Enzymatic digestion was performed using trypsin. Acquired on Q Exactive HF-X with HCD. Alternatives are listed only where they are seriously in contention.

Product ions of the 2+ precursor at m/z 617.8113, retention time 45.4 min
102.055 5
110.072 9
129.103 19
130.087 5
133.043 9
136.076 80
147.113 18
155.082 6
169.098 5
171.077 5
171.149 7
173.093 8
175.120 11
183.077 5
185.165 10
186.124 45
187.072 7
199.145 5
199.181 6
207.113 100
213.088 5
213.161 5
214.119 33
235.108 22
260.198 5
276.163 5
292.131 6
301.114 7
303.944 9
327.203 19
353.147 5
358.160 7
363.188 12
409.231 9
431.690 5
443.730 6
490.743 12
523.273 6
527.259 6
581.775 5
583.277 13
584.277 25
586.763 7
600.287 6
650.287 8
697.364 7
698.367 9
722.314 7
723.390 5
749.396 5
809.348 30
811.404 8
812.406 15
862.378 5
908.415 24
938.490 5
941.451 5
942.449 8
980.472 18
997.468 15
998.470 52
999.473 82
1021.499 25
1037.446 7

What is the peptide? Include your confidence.
1. NVLVSSNDC[Carbamidomethyl]VK, probability 99%

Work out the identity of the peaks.
- 147.113: y1 +K
- 722.314: y6
- 809.348: y7 +S
- 908.415: y8 +V
- 1021.499: y9 +L
- 214.119: b2 +NV
- 327.203: b3 +L
- 129.103: y1-H2O
- 130.087: y1-NH3
- 353.147: y6-NH3^2+
- 186.124: a2
- 133.043: imm(C(cam))